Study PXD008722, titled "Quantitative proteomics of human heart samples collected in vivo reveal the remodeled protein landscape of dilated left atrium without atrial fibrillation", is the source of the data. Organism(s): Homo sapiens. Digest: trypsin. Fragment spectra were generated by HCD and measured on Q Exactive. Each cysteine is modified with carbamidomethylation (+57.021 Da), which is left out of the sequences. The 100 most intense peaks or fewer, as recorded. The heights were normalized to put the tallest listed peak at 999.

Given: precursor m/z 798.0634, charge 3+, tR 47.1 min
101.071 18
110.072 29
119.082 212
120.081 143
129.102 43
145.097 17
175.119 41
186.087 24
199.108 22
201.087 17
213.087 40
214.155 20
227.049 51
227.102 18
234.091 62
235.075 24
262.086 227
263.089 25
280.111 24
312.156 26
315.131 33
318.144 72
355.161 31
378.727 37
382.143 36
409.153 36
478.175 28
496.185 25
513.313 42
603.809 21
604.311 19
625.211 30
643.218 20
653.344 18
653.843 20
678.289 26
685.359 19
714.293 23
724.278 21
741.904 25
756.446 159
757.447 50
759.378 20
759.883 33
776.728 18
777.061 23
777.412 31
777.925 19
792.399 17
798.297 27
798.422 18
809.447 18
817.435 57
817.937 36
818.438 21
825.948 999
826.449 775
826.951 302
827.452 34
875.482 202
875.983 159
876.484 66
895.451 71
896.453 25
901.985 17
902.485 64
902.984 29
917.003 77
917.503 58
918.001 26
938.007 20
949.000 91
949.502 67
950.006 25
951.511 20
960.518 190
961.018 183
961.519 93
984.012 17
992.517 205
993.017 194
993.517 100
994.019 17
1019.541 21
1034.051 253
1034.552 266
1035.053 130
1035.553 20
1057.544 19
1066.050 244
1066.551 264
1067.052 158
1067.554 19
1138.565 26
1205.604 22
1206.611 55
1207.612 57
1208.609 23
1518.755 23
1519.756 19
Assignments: 175.12 (y1), 513.31 (y4), 756.45 (y6), 378.73 (y6^2), 685.36 (y11^2), 741.90 (y12^2), 825.95 (y14^2), 875.48 (y15^2), 949.00 (y16^2), 992.52 (y17^2), 1066.05 (y18^2), 262.09 (b2), 409.15 (b3), 496.19 (b4), 643.22 (b5), 817.44 (y14-NH3^2), 917.00 (y16-CH4SO^2), 960.52 (y17-CH4SO^2), 984.01 (y17-NH3^2), 1034.05 (y18-CH4SO^2), 1057.54 (y18-NH3^2), 478.18 (b4-H2O), 625.21 (b5-H2O), 678.29 (b6-CH4SO), 724.28 (b6-H2O), 234.09 (a2), 776.73 (parent-CH4SO^3), 235.08 (internal-SM(ox)), 382.14 (internal-FSM(ox)), 101.07 (immonium Q), 120.08 (immonium F), 263.09 (b2+i), 757.45 (y6+i), 777.06 (parent-CH4SO^3+i), 817.94 (y14-NH3^2+i), 818.44 (y14-NH3^2+2i), 826.45 (y14^2+i), 826.95 (y14^2+2i), 827.45 (y14^2+3i), 875.98 (y15^2+i), 876.48 (y15^2+2i), 917.50 (y16-CH4SO^2+i), 918.00 (y16-CH4SO^2+2i), 949.50 (y16^2+i), 950.01 (y16^2+2i), 961.02 (y17-CH4SO^2+i), 961.52 (y17-CH4SO^2+2i), 993.02 (y17^2+i), 993.52 (y17^2+2i), 994.02 (y17^2+3i), 1034.55 (y18-CH4SO^2+i), 1035.05 (y18-CH4SO^2+2i), 1035.55 (y18-CH4SO^2+3i), 1066.55 (y18^2+i), 1067.05 (y18^2+2i), 1067.55 (y18^2+3i)
Leading candidate: TCFSM(ox)VPALQQELDSRPQLR (99%)
Modified residues: oxidation on M5; Molecular formula: C101H166N30O33S2; Precursor mass error: +0.4 ppm; Intensity explained: 82%; Bonds covered: 10 of 19; Protein match: Isochorismatase domain-containing protein 2 (ISOC2, Q96AB3); Protein positions: 83-102